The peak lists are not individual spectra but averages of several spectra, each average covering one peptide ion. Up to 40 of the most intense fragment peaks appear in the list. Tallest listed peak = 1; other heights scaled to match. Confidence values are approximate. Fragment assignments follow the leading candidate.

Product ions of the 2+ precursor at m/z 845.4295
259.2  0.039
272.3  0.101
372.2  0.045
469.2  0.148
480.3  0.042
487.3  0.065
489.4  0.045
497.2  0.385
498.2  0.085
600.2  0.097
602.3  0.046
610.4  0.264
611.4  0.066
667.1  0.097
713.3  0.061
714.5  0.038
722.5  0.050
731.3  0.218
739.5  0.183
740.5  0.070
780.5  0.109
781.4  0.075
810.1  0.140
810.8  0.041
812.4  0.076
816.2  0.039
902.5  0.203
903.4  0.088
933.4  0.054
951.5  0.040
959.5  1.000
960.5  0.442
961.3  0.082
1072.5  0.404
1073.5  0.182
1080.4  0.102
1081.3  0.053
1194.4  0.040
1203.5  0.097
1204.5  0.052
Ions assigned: 272.3: y2, 497.2: y4, 610.4: y5, 739.5: y6, 902.5: y7, 959.5: y8, 1072.5: y9, 1203.5: y10, 602.3: y10++, 667.1: y11++, 487.3: b4, 731.3: b6, 951.5: b8, 1080.4: b9, 469.2: b4-H2O, 600.2: b5-H2O, 713.3: b6-H2O, 933.4: b8-H2O, 498.2: y4 13C, 611.4: y5 13C, 740.5: y6 13C, 903.4: y7 13C, 960.5: y8 13C, 1073.5: y9 13C, 1081.3: b9 13C, 1204.5: y10 13C
Peptide call: EVEEMIGYEIPKPR (confidence 0.99)
Modified residues: none | Chemical formula: C75H120N18O24S | Matched intensity: 84% | From protein: Phosphoenolpyruvate-dependent phosphotransferase system (ptsP, P37177) | Residues: 578-591 | Species: Escherichia coli | Order taken from the database: E1-E3, P11-K12, P13-R14

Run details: Material from Escherichia coli was analysed. Fragmentation = CID. The fragment scans are low resolution (about ±0.5 m/z).